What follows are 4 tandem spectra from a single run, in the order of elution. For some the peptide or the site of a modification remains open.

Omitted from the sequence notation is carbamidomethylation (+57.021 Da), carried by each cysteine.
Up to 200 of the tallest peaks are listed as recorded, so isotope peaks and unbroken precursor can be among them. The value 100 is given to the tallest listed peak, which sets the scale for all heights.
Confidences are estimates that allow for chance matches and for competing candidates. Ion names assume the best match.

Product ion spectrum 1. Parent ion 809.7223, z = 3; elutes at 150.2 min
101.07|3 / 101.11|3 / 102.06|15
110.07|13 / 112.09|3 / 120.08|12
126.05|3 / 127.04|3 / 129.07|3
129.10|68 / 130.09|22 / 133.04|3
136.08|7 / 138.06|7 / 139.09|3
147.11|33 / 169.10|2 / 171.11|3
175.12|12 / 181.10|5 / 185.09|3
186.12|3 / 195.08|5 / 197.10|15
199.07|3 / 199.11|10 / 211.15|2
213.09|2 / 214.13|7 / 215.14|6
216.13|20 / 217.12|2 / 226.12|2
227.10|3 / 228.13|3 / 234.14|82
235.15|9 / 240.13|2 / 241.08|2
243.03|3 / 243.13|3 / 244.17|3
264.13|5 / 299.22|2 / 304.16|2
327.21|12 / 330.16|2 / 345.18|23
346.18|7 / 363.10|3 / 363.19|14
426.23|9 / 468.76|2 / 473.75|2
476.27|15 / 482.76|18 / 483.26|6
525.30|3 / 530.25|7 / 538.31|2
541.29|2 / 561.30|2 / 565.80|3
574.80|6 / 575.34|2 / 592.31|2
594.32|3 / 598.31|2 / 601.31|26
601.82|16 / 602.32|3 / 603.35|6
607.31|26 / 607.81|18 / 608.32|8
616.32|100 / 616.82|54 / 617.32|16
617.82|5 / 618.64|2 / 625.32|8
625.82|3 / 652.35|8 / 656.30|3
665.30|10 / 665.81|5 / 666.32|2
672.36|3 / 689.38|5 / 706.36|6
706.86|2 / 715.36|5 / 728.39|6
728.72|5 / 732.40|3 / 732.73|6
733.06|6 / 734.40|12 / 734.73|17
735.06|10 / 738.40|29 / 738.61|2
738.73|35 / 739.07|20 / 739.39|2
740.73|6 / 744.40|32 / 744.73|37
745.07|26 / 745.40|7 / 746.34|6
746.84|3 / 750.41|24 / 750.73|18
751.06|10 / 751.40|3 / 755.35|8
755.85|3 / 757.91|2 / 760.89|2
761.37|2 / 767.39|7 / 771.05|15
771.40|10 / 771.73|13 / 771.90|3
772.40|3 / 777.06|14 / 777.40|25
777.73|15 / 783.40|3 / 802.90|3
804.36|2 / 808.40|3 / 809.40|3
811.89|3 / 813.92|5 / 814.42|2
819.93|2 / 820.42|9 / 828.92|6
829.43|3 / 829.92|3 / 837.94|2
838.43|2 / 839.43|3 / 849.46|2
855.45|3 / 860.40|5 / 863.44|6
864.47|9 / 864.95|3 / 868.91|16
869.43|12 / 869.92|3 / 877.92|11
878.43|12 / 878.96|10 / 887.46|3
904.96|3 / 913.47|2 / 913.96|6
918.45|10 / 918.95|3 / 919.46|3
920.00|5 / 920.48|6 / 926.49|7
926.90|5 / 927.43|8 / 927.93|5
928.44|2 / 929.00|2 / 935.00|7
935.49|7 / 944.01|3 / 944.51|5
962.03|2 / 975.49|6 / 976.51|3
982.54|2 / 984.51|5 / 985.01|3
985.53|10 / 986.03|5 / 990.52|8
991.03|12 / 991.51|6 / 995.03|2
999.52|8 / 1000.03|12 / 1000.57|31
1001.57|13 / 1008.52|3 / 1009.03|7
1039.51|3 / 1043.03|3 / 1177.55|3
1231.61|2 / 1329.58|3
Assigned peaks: y_1 +K at 147.11, y_2 +S at 234.14, y_3 +E at 363.19, y_4 +L at 476.27, y_5 +V at 575.34, y_6 +N at 689.38, y_9 +PTI at 1000.57, y_13 2+ at 761.37, b_2 +GR at 214.13, b_3 +L at 327.21, b_5 +PN at 538.31, b_6 +N at 652.35, b_7 +S at 739.39, b_16 2+ at 926.90, y_1-H2O at 129.10, y_1-NH3 at 130.09, y_2-H2O at 216.13, y_2-NH3 at 217.12, y_3-H2O at 345.18, y_6-NH3 at 672.36, y_9-H2O at 982.54, b_2-NH3 at 197.10, b_9-H3PO4 2+ at 482.76, b_11-H3PO4 2+ at 574.80, b_12-H3PO4 2+ at 665.30, b_16-H3PO4 2+ at 877.92, a_3 at 299.22, precursor-H3PO4 3+ at 777.06, LES internal at 330.16, PTIN internal at 426.23, PTINV internal at 525.30, imm K at 101.11, imm E at 102.06, imm R-NH3 at 112.09, y_2 isotope at 235.15, y_3-H2O isotope at 346.18, b_9-H3PO4 2+ isotope at 483.26, b_12-H3PO4 2+ isotope at 665.81, precursor-H3PO4 3+ isotope at 777.40, precursor-H3PO4 3+ 2nd isotope at 777.73, b_16-H3PO4 2+ isotope at 878.43, y_9 isotope at 1001.57
Matches:
1. GRLPNNSS(+79.97)RPST(+79.97)PTINVLESK | uncertain
2. GRLPNNS(+79.97)SRPST(+79.97)PTINVLESK | uncertain
Observed mass: 2426.145 Da

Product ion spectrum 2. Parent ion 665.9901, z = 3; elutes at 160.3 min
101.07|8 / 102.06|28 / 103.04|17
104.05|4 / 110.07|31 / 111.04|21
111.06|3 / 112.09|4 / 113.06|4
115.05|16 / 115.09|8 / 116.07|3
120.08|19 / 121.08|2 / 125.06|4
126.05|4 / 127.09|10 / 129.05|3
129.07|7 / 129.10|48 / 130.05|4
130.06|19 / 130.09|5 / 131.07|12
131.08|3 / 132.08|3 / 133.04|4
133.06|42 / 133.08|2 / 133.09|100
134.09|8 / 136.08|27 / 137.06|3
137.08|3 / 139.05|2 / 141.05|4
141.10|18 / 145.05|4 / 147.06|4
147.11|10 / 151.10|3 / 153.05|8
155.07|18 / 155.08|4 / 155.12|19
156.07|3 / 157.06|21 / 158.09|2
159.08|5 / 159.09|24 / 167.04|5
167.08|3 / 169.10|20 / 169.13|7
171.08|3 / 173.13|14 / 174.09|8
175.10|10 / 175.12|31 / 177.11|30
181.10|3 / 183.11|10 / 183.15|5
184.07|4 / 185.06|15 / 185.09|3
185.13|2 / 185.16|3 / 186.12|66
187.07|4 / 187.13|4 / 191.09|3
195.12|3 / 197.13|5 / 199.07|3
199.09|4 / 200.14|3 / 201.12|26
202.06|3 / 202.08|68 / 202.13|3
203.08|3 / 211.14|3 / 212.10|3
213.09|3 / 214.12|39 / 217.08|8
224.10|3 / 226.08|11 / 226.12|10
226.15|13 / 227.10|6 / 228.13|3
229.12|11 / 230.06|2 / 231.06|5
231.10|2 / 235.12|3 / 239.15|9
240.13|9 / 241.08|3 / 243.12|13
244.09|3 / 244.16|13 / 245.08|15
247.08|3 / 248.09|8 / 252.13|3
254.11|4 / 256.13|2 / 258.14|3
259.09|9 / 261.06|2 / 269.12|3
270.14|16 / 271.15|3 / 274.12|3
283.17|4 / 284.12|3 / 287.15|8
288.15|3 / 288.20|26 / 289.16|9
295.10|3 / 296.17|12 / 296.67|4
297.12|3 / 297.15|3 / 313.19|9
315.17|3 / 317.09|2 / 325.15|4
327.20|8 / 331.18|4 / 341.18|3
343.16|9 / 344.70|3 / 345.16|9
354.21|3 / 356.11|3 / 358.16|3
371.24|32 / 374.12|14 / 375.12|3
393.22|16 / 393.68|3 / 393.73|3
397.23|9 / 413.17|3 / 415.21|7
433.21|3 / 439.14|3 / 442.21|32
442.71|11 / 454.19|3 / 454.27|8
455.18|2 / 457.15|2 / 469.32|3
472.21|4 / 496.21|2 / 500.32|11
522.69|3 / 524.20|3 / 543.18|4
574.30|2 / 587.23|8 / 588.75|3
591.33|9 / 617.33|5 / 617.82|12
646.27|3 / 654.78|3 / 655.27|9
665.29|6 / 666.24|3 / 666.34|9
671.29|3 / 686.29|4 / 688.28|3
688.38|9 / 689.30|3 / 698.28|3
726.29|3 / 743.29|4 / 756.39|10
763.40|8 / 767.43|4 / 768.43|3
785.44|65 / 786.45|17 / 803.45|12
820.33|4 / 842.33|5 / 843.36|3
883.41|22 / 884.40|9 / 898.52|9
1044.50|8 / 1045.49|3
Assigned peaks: y_1 +R at 175.12, y_3 +PV at 371.24, y_3 2+ at 186.12, y_5 2+ +HT(+79.97) at 345.16, y_6 2+ +P at 393.68, y_7 +P at 883.41, y_7 2+ at 442.21, b_2 +SN at 202.08, b_3 +L at 315.17, b_6 +DEE at 688.28, y_1-NH3 at 158.09, y_3-NH3 at 354.21, y_4-H3PO4 at 454.27, y_5-H3PO4 at 591.33, y_5-H3PO4 2+ at 296.17, y_6-H3PO4 at 688.38, y_6-H3PO4 2+ at 344.70, y_7-H3PO4 at 785.44, y_7-H3PO4 2+ at 393.22, y_8-H3PO4 at 898.52, b_2-H2O at 184.07, b_2-NH3 at 185.06, b_3-H2O at 297.15, b_4-NH3 at 413.17, a_2 at 174.09, VNV internal at 313.19, NVI internal at 327.20, NLD internal at 343.16, LDE internal at 358.16, NLDE internal at 472.21, imm E at 102.06, imm H at 110.07, imm R-NH3 at 112.09, b_2 isotope at 203.08, y_7-H3PO4 2+ isotope at 393.73, y_7 2+ isotope at 442.71, y_7-H3PO4 isotope at 786.45
Matches:
1. SNLDEEVNVIPPHT(+79.97)PVR | secure
Intensity explained: 30%
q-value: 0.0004
Observed mass: 1994.948 Da

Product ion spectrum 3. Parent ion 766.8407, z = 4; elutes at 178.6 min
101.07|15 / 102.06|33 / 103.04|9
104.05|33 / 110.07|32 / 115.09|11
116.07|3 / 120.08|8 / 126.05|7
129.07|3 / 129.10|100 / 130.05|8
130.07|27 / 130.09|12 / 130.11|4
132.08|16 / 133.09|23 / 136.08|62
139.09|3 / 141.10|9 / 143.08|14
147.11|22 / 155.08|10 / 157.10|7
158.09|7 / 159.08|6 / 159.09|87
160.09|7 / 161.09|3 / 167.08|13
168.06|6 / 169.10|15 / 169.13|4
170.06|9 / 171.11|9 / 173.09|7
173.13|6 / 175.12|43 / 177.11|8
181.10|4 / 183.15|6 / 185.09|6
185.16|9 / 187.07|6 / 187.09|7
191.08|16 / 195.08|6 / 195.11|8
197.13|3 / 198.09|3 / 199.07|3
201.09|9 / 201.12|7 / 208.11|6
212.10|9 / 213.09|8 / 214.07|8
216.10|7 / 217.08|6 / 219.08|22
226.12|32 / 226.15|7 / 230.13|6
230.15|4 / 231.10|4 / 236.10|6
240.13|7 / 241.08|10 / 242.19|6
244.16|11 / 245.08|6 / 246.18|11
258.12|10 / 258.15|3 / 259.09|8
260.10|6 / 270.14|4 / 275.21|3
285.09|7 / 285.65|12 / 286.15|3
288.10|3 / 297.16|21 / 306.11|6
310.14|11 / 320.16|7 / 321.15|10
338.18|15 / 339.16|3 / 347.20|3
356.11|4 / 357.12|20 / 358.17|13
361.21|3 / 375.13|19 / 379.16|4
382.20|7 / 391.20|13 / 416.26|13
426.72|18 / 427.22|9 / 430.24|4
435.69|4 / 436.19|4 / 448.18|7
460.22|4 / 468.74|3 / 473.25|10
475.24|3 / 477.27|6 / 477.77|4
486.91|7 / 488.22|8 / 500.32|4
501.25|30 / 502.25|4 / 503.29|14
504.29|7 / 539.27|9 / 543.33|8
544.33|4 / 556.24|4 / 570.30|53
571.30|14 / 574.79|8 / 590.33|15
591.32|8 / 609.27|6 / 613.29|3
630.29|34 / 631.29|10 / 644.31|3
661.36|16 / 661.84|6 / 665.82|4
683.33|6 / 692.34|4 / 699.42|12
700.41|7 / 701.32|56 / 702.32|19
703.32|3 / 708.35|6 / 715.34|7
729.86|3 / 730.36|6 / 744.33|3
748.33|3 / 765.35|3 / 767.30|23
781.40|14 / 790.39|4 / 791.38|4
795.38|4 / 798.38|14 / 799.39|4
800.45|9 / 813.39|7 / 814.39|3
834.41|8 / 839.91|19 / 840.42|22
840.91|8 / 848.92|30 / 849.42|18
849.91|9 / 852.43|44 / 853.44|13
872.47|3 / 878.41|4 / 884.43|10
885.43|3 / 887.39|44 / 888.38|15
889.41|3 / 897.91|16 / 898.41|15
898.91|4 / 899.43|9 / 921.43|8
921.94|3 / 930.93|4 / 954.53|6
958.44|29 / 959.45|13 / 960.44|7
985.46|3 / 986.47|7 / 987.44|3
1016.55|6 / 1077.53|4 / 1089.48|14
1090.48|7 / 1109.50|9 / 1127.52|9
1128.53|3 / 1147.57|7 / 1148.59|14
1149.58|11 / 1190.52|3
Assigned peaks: y_1 +R at 175.12, y_2 +Y at 338.18, y_3 +Y at 501.25, y_4 +E at 630.29, y_5 +A at 701.32, y_6 +W at 887.39, y_7 +A at 958.44, y_8 +M at 1089.48, y_9 +T at 1190.52, b_4 3+ at 161.09, b_8 at 781.40, b_8 2+ at 391.20, b_9 +A at 852.43, b_9 2+ at 426.72, b_10 2+ +P at 475.24, b_11 +Q at 1077.53, b_11 2+ at 539.27, b_12 +A at 1148.59, b_12 2+ at 574.79, y_1-NH3 at 158.09, y_2-NH3 at 321.15, y_5-H2O at 683.33, y_6-NH3 2+ at 435.69, b_2-NH3 at 240.13, b_2-H2O 2+ at 120.08, b_7-H2O at 692.34, b_8-H2O 2+ at 382.20, b_9-H2O at 834.41, APQ internal at 297.16, PPD internal at 310.14, imm Q at 101.07, imm E at 102.06, imm M at 104.05, imm H at 110.07, imm Y at 136.08, imm W at 159.09, imm W isotope at 160.09, b_9 2+ isotope at 427.22, y_6-NH3 2+ isotope at 436.19, y_3 isotope at 502.25, y_4 isotope at 631.29, y_5 isotope at 702.32, y_5 2nd isotope at 703.32, b_9 isotope at 853.44, y_7 isotope at 959.45, y_8 isotope at 1090.48
Matches:
1. KQSHAASAAPQASS(+79.97)PPDYTMAWAEYYR | uncertain
2. KQSHAASAAPQASSPPDYT(+79.97)MAWAEYYR | outside chance
3. KQSHAASAAPQAS(+79.97)SPPDYTMAWAEYYR | outside chance
4. KQSHAASAAPQASSPPDY(+79.97)TMAWAEYYR | outside chance
Observed mass: 3063.334 Da

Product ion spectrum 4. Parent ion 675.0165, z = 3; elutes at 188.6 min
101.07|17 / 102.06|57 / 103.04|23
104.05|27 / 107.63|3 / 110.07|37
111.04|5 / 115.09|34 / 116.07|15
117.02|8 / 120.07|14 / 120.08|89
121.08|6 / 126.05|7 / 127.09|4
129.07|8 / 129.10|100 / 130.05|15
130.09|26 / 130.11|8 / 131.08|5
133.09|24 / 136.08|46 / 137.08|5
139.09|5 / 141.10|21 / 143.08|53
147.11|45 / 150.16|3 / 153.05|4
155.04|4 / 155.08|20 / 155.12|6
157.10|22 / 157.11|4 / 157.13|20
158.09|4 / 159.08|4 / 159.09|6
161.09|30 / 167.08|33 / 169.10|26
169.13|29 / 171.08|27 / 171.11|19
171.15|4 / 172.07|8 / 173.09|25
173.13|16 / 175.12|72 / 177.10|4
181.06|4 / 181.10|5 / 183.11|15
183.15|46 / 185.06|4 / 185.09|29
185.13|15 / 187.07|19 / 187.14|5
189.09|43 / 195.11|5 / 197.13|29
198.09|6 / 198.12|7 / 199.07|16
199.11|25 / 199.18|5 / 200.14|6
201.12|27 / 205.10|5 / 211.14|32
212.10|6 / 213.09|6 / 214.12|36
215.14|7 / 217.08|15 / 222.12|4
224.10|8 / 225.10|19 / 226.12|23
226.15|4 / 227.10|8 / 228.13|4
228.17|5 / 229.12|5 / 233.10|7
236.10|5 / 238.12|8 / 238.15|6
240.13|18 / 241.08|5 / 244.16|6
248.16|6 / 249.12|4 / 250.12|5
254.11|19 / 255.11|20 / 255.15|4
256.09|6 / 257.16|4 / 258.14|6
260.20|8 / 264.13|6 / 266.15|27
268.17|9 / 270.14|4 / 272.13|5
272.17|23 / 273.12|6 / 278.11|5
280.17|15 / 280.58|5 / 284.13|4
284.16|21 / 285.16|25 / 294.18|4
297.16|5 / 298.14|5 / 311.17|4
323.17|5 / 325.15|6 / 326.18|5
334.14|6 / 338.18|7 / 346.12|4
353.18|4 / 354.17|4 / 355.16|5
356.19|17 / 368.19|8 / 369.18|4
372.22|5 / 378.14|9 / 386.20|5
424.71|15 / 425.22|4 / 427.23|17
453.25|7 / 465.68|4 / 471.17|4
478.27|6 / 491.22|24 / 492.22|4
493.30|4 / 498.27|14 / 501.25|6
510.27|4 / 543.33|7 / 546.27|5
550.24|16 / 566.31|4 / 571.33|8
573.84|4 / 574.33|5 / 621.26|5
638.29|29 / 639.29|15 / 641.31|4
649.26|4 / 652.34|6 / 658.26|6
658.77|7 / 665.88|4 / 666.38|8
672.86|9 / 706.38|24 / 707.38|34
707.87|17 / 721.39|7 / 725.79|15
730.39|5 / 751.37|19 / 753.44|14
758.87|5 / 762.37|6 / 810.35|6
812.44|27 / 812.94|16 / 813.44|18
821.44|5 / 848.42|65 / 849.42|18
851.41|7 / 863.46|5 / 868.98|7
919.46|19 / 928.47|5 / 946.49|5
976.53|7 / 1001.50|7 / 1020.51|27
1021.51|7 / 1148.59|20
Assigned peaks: y_1 +R at 175.12, y_4 +SND at 491.22, y_5 +F at 638.29, y_6 +L at 751.37, y_7 +P at 848.42, y_7 2+ at 424.71, y_8 +A at 919.46, y_9 +T at 1020.51, y_10 +K at 1148.59, y_12 2+ +PV at 672.86, b_2 +TS at 189.09, y_1-H2O at 157.11, y_1-NH3 at 158.09, y_2-NH3 at 273.12, y_5-NH3 at 621.26, y_13-H3PO4 2+ at 707.38, y_15-H3PO4 2+ at 812.44, y_16-H3PO4 2+ at 868.98, b_2-H2O at 171.08, b_3-H2O at 284.16, a_2 at 161.09, TAP internal at 270.14, PLS(+79.97) internal at 378.14, S(+79.97)PVK internal at 492.22, imm F at 120.08, imm F isotope at 121.08, y_7 2+ isotope at 425.22, y_13-H3PO4 2+ isotope at 707.87, y_15-H3PO4 2+ isotope at 812.94, y_15-H3PO4 2+ 2nd isotope at 813.44, y_7 isotope at 849.42
Matches:
1. TSLPLS(+79.97)PVKTAPLFSNDR | secure
Intensity explained: 26%
Observed mass: 2022.028 Da

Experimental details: Species sampled: Homo sapiens. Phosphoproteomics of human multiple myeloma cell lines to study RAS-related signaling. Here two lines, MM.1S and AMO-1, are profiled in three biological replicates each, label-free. Sample conditions: health: multiple myeloma; strain: AMO-1; extract: phosphopeptide enrichment (Fe3+-IMAC). Protease: trypsin. Mass spectrometer Q Exactive Plus, fragmentation HCD.